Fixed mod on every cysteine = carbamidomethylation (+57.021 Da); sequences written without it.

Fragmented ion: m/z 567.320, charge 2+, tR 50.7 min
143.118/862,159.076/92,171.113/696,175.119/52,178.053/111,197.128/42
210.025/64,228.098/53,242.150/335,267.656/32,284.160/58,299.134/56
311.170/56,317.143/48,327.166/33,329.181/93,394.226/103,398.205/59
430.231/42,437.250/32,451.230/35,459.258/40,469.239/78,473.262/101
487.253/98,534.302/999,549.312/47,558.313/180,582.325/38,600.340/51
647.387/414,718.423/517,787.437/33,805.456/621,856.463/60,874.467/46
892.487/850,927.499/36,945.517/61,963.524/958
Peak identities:
175.119	y1
437.250	y3
534.302	y4
647.387	y5
718.423	y6
805.456	y7
892.487	y8
963.524	y9
171.113	b2
242.150	b3
329.181	b4
487.253	b6
600.340	b7
787.437	y7-H2O
394.226	y7-H2O++
945.517	y9-H2O
473.262	y9-H2O++
311.170	b4-H2O
398.205	b5-H2O
469.239	b6-H2O
582.325	b7-H2O
143.118	a2
459.258	a6
558.313	precursor-H2O++
159.076	internal AS
317.143	internal ASSA
Top candidate: GIASSALPYVR [high]
Mods: none | Chemical formula: C51H84N14O15 | Monoisotopic mass: 1132.6241 Da | Share of listed intensity explained: 91% | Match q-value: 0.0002 | Source protein: Small ribosomal subunit protein uS15 (rps13, P28189) | Protein's organism: Schizosaccharomyces pombe | Order taken from the database: G1-I2, Y9-V10

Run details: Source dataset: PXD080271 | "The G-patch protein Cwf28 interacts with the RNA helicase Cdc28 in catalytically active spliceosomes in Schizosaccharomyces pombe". The sample derives from Schizosaccharomyces pombe. The sample: strain: h- cwf28-TAP::KanMX4; genotype: Cwf28 C-terminally TAP-tagged; material: tandem affinity purification eluate from cells; treatment: bait: Cwf28-TAP; medium: YE + 5S, 32 °C; extract: tandem affinity purification, tryptic digest. Proteins were subjected to digestion with trypsin. Mass spectrometer: LTQ Orbitrap Elite. Fragmentation method: HCD.